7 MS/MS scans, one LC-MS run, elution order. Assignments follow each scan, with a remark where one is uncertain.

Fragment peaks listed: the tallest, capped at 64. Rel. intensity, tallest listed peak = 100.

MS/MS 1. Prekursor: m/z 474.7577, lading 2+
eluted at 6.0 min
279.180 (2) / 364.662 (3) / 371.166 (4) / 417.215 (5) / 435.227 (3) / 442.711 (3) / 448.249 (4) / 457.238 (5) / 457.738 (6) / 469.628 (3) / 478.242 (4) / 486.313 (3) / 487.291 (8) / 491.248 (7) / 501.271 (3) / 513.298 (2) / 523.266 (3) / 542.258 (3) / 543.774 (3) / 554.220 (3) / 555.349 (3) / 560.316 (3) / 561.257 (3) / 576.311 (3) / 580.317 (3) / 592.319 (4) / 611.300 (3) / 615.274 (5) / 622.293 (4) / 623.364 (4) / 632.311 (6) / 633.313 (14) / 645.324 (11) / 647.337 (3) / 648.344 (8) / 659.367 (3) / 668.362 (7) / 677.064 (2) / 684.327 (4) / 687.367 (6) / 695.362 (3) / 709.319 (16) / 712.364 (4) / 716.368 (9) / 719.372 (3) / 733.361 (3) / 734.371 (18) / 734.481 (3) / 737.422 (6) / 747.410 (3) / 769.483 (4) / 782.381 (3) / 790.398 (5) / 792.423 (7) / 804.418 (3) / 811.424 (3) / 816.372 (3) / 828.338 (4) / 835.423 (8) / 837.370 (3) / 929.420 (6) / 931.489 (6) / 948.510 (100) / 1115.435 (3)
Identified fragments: 448.249 = y(4) | 576.311 = y(5) | 633.313 = y(6) | 734.371 = y(7) | 835.423 = y(8) | 501.271 = b(5) | 687.367 = b(7) | 716.368 = y(7)-H2O | 659.367 = a(7) | 948.510 = p
Proposed peptide: LTTGQVSSR
Estimated probability: 95%
Alternatives: -
Neutral mass: 947.501 Da
Stretches of unproven order: V6-S7, S8-R9

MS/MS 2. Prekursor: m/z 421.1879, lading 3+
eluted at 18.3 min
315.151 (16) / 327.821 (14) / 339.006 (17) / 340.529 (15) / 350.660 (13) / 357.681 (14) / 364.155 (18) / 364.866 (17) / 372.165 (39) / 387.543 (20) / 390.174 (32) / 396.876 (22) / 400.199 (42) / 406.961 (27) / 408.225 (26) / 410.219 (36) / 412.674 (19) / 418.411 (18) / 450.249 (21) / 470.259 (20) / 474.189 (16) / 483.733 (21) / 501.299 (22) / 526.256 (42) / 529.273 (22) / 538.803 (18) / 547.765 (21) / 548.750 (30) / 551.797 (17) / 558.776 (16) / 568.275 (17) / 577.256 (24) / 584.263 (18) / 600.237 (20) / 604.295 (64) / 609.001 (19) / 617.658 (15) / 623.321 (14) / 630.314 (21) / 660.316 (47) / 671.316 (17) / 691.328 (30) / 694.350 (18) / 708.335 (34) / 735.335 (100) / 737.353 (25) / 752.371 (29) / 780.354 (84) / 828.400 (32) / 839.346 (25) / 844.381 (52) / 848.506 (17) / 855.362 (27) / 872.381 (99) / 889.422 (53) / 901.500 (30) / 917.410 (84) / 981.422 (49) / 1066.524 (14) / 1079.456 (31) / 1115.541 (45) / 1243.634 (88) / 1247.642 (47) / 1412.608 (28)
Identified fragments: 390.174 = y(3) | 604.295 = b(4) | 735.335 = b(5) | 548.750 = b(8)++ | 372.165 = y(3)-H2O | 855.362 = b(6)-NH3 | 1079.456 = b(8)-NH3
Proposed peptide: HRFYMHHSF
Estimated probability: 80%
Alternatives: something else 20%
Neutral mass: 1260.542 Da

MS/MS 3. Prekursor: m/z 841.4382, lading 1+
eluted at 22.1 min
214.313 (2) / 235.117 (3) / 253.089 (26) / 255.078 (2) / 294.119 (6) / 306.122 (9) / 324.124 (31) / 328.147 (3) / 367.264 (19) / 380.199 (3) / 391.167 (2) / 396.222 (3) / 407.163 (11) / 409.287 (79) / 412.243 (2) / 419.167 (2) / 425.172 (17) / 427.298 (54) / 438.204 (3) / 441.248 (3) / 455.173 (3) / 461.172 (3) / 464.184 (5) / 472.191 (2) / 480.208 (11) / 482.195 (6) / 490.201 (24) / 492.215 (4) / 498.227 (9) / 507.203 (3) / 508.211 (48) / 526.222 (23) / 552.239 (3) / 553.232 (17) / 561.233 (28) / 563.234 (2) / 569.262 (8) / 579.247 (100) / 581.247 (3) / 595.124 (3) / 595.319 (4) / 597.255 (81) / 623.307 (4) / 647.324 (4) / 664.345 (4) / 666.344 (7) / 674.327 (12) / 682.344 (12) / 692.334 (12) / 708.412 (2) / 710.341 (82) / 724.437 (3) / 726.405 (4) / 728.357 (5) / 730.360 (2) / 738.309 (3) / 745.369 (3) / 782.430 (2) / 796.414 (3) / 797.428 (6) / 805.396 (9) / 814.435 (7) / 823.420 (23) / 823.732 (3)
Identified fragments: 726.405 = y(7) | 253.089 = b(2) | 324.124 = b(3) | 425.172 = b(4) | 526.222 = b(5) | 597.255 = b(6) | 710.341 = b(7) | 407.163 = b(4)-H2O | 508.211 = b(5)-H2O | 579.247 = b(6)-H2O | 692.334 = b(7)-H2O | 498.227 = a(5) | 569.262 = a(6) | 682.344 = a(7) | 823.420 = p-H2O
Proposed peptide: DHATTALL
Estimated probability: 95%
Alternatives: -
Neutral mass: 840.431 Da
Stretches of unproven order: none

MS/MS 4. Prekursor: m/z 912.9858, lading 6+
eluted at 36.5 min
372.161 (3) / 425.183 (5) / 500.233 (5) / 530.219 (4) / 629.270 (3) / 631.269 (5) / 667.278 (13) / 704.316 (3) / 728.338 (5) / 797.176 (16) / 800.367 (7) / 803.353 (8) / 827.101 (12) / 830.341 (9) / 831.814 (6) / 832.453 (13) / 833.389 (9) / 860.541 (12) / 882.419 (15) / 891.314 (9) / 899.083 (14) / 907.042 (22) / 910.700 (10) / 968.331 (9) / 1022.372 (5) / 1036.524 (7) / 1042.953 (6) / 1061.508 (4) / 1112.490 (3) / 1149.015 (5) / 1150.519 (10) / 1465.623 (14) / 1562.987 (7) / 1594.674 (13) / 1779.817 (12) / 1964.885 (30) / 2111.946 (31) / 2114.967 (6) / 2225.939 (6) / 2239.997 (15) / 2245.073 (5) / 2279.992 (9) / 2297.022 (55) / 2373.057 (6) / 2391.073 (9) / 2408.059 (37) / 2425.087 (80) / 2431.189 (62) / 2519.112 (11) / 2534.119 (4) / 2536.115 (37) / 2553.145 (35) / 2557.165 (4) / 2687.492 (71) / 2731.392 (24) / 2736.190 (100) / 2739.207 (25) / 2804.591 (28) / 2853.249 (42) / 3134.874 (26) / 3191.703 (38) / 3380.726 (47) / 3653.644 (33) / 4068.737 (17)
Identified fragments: no ion series assigned
Proposed peptide: unassigned
Neutral mass: 5471.871 Da

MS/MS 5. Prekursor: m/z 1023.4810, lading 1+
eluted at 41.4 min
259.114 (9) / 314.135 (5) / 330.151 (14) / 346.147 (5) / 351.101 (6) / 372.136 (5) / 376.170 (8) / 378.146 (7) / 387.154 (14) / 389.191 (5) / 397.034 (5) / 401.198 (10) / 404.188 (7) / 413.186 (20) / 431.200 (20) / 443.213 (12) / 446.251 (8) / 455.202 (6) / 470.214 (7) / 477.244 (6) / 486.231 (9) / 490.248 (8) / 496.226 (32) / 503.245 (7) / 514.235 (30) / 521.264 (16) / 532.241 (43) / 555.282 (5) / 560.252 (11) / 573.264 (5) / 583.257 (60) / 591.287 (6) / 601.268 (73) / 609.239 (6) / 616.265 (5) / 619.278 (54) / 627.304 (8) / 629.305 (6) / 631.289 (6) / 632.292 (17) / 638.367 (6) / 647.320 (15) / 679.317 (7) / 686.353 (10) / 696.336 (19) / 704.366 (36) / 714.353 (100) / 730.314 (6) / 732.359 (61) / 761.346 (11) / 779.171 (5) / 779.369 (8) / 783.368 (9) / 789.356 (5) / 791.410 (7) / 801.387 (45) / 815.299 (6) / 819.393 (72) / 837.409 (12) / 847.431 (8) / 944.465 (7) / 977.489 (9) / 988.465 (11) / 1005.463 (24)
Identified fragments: 631.289 = y(5) | 732.359 = y(6) | 490.248 = b(5) | 627.304 = b(6) | 714.353 = b(7) | 696.336 = b(7)-H2O | 686.353 = a(7) | 1005.463 = p-H2O
Proposed peptide: PPPTPHSQY
Estimated probability: 90%
Alternatives: ELMGPVSSGF 5%
The evidence is split between these peptides.
Neutral mass: 1022.474 Da
Stretches of unproven order: Q8-Y9

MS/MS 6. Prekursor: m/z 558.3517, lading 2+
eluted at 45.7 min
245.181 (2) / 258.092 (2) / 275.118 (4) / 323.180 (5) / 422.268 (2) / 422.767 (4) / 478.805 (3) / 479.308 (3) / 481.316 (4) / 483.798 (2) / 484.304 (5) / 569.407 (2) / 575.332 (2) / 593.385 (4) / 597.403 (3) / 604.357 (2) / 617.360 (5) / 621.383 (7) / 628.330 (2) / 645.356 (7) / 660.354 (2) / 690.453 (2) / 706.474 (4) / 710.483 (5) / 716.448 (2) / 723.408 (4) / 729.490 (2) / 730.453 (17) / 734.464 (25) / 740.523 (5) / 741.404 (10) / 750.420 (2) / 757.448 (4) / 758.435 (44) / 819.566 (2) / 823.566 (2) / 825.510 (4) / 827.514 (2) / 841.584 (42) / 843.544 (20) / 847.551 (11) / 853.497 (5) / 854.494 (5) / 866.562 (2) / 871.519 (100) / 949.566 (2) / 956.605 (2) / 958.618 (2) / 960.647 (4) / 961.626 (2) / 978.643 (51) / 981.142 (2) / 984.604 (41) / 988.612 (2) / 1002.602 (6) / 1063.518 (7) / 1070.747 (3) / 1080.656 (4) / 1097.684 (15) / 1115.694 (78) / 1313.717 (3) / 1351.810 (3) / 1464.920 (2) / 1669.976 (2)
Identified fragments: 245.181 = y(2) | 841.584 = y(8) | 978.643 = y(9) | 645.356 = b(6) | 323.180 = b(6)++ | 758.435 = b(7) | 871.519 = b(8) | 984.604 = b(9) | 710.483 = y(7)-H2O | 823.566 = y(8)-H2O | 960.647 = y(9)-H2O | 853.497 = b(8)-H2O | 483.798 = b(9)-H2O++ | 617.360 = a(6) | 956.605 = a(9) | 1115.694 = p | 854.494 = b(8)-H2O isotope
Proposed peptide: HHLSLGLLLL
Estimated probability: 95%
Alternatives: -
Neutral mass: 1114.689 Da
Stretches of unproven order: L3-G6

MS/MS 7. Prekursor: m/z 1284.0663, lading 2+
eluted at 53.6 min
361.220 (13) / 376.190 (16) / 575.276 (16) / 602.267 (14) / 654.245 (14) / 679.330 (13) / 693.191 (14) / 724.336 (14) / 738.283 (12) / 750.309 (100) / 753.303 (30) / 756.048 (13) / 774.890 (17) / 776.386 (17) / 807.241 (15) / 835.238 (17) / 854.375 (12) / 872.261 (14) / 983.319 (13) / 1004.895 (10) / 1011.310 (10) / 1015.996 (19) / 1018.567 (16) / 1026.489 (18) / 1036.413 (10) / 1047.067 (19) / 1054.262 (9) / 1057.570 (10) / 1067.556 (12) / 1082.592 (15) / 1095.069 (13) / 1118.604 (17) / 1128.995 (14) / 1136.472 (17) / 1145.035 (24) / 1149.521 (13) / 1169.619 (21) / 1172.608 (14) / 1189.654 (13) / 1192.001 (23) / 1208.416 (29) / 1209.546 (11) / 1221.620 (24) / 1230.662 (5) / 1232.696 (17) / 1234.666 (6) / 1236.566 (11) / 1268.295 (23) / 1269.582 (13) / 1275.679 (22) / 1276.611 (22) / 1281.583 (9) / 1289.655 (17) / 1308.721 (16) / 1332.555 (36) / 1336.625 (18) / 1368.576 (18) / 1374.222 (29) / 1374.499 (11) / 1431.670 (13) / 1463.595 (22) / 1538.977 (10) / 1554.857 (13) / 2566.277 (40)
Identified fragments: 750.309 = y(6) | 1136.472 = y(10) | 854.375 = b(7) | 1431.670 = b(12) | 1145.035 = b(20)++ | 1209.546 = b(21)++
Proposed peptide: [+42.0106]-MNHTVQTFFSPVNSGQPPNYEM
Estimated probability: 90%
Alternatives: -
Neutral mass: 2566.118 Da
Stretches of unproven order: M1-T7, F8-V12, N13-Q16, P17-Y20

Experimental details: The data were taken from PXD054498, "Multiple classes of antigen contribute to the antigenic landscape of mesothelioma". The analysed material came from Homo sapiens. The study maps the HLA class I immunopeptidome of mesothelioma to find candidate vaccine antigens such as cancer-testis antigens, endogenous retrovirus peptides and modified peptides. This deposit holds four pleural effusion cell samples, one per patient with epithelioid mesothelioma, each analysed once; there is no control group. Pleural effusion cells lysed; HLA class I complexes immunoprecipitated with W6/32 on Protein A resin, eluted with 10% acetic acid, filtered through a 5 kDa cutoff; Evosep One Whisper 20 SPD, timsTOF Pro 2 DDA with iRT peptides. Recorded for this sample: material: pleural effusion cells; clinical group: epithelioid malignant pleural mesothelioma; extract: HLA class I peptides (W6/32 immunoprecipitation). Was there a digestion step? No, the peptides were measured without protease treatment. Instrument for these spectra: Bruker Daltonics timsTOF series.